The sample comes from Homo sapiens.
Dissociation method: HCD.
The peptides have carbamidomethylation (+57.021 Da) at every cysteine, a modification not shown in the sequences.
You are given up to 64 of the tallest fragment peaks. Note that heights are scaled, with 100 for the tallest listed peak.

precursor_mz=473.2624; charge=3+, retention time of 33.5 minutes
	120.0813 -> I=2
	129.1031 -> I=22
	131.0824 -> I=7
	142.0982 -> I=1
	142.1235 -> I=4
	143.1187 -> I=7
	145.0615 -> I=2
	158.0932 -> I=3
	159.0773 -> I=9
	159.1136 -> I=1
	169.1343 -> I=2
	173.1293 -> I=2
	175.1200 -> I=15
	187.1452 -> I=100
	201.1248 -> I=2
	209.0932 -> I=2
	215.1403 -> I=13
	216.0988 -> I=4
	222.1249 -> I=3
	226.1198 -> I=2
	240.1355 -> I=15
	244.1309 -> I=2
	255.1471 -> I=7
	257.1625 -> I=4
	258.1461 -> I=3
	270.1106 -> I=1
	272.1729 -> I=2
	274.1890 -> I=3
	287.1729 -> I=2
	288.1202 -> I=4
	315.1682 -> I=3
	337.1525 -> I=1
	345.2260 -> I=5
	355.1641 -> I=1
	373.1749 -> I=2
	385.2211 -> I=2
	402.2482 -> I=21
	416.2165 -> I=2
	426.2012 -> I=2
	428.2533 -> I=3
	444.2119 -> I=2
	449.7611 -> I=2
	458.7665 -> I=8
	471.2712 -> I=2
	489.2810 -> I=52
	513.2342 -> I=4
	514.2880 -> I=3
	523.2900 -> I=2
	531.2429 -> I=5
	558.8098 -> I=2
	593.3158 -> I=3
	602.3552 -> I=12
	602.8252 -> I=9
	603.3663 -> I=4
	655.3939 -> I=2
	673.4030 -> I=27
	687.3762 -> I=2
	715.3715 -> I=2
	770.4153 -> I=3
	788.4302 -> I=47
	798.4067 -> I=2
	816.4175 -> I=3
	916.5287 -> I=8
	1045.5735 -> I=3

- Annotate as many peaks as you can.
  175.1200	y1 +R
274.1890	y2 +V
345.2260	y3 +A
402.2482	y4 +G
489.2810	y5 +S
673.4030	y7 +AL
788.4302	y8 +D
916.5287	y9 +K
458.7665	y9^2
1045.5735	y10 +E
523.2900	y10^2
558.8098	y11^2 +A
215.1403	b2 +TL
816.4175	b8
158.0932	y1-NH3
257.1625	y2-NH3
385.2211	y4-NH3
471.2712	y5-H2O
655.3939	y7-H2O
770.4153	y8-H2O
449.7611	y9-H2O^2
514.2880	y10-H2O^2
593.3158	y12-H2O^2
798.4067	b8-H2O
187.1452	a2
131.0824	internal-SA-CO
145.0615	internal-SG
159.0773	internal-SA
173.1293	internal-LS-CO
201.1248	internal-LS
216.0988	internal-SGA
240.1355	internal-EK-H2O
244.1309	internal-KD
258.1461	internal-EK
270.1106	internal-SAE-H2O
288.1202	internal-SAE
315.1682	internal-KDA
355.1641	internal-EKD-H2O
373.1749	internal-EKD
416.2165	internal-SAEK
428.2533	internal-KDAL
444.2119	internal-AEKD

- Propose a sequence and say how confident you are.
  * TLSAEKDALSGAVR (99%)

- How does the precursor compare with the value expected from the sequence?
  Calc. m/z 473.2597, error +5.7 ppm.

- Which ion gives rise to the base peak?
  Peak m/z 187.1452 -> a2: the first 2 residues (TL), charge 1+, minus CO.